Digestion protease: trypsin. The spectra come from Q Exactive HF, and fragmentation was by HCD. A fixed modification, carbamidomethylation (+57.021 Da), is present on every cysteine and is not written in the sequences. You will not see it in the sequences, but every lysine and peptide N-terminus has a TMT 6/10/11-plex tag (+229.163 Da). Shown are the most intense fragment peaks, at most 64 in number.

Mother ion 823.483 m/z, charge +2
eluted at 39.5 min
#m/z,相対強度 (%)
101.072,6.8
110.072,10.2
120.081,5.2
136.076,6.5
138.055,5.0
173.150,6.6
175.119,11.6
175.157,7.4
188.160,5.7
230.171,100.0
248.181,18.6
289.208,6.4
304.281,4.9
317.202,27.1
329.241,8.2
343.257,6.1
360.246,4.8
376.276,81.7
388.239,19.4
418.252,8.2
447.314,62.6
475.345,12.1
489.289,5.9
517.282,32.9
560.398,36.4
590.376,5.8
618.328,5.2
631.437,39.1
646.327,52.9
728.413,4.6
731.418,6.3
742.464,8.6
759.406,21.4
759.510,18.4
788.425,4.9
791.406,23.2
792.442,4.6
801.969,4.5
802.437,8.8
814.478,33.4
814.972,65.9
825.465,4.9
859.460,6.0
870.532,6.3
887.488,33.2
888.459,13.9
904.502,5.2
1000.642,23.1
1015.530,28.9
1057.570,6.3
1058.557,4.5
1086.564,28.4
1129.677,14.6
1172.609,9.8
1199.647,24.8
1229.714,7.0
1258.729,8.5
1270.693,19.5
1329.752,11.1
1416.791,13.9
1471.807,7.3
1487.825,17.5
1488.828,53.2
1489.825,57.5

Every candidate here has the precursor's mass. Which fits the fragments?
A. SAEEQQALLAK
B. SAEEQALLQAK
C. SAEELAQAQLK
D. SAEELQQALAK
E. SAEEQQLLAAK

Pick D, SAEELQQALAK.

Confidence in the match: 0.99
Fragment matches: intact tag 230.171, y1 376.276, parent-NH3 2+ 814.972, y2 447.314, b4 646.327, y4 631.437, y3 560.398, parent-H2O 2+ 814.478, b3 517.282, b7 1015.530, b8 1086.564, b1 317.202, b9 1199.647, y7 1000.642, b5 759.406, b10 1270.693, b2 388.239, y8 1129.677, y10 1329.752, y5-NH3 742.464, y9 1258.729, Q immonium 101.072, a1 289.208, y6-NH3 870.532, a5 731.418, a3 489.289, a4 618.328, a2 360.246